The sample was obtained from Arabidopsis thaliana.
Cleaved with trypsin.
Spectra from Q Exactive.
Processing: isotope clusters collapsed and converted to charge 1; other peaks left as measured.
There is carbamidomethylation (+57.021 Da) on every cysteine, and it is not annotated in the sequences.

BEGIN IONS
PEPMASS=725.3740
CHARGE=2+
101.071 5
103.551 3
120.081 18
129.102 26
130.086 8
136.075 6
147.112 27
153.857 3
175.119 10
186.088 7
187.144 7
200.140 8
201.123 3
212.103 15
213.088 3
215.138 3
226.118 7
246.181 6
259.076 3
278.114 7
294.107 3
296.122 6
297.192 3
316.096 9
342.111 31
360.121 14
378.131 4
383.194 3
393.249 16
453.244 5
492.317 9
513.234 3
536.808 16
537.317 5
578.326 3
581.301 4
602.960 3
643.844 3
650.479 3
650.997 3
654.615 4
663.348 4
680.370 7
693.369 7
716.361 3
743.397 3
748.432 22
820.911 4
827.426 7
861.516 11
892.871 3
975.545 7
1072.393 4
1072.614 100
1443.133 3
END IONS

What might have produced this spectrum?
- ETM[Oxidation]PNIQQVFVK | 0.99

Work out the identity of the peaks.
y9 = 1072.614, y1 = 147.112, y1-H2O = 129.102, y6 = 748.432, immonium F = 120.081, y9++ = 536.808, y3 = 393.249, PN internal = 212.103, b3-H2O = 360.121, y7 = 861.516, y4 = 492.317, y1-NH3 = 130.086, y8 = 975.545, PNIQQV internal = 680.370, precursor-CH4SO++ = 693.369, y2 = 246.181, immonium Q = 101.071, PNIQ internal = 453.244, PNIQQ internal = 581.301, b3 = 378.131, precursor-H2O++ = 716.361, b2-H2O = 213.088

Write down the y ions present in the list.
y1, y2, y3, y4, y6, y7, y8 and y9.

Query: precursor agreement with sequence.
Theoretical m/z = 725.3740, thus error = +0.1 ppm.

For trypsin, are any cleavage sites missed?
No.